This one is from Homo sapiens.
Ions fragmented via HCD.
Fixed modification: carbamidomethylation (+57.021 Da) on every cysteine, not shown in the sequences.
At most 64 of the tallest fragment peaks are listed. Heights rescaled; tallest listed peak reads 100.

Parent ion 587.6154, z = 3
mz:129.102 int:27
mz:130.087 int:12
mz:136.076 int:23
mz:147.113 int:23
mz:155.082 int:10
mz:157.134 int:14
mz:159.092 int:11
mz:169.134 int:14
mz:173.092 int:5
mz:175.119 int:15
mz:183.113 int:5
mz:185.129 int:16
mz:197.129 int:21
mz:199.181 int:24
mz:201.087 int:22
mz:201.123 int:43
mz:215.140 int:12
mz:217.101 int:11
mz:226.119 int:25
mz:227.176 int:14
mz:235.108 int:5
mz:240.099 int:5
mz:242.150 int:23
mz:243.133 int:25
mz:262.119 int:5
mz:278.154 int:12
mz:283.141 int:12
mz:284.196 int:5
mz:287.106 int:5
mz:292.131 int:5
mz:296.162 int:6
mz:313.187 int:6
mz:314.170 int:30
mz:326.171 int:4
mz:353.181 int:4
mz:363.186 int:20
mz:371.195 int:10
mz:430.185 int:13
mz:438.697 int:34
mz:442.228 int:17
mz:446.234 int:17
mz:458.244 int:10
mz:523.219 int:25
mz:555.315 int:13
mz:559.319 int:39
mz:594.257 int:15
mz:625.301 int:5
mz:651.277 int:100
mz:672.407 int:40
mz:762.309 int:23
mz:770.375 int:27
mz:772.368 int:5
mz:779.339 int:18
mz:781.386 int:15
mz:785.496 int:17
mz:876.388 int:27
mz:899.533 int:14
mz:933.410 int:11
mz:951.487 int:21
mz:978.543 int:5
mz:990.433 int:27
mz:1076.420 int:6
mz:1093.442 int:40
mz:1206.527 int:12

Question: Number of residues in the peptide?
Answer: Length: 17 residues.

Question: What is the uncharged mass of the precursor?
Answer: The calculation (m/z − 1.00728) × 3 returns 1759.824 Da.

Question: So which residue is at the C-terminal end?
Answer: Lysine (K)

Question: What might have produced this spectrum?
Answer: {"ALEALLCGGPQGACSEK": "99%"}

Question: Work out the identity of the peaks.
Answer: [(147.11, "y1"), (363.19, "y3"), (523.22, "y4"), (594.26, "y5"), (651.28, "y6"), (779.34, "y7"), (876.39, "y8"), (438.70, "y8++"), (933.41, "y9"), (990.43, "y10"), (185.13, "b2"), (314.17, "b3"), (129.10, "y1-H2O"), (130.09, "y1-NH3"), (173.09, "y3-H2O++"), (762.31, "y7-NH3"), (430.19, "y8-NH3++"), (296.16, "b3-H2O"), (157.13, "a2"), (283.14, "int(GPQ)"), (458.24, "int(ALLC)")]

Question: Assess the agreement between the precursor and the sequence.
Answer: The error is +0.6 ppm relative to the theoretical m/z of 587.6150.

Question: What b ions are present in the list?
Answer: b2 and b3.

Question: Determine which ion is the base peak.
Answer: The annotation at m/z 651.277 is y6, which stands for the last 6 residues (GACSEK), charge 1+.

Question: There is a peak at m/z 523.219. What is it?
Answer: The peak at m/z 523.219 belongs to y4, i.e. the last 4 residues (CSEK), charge 1+.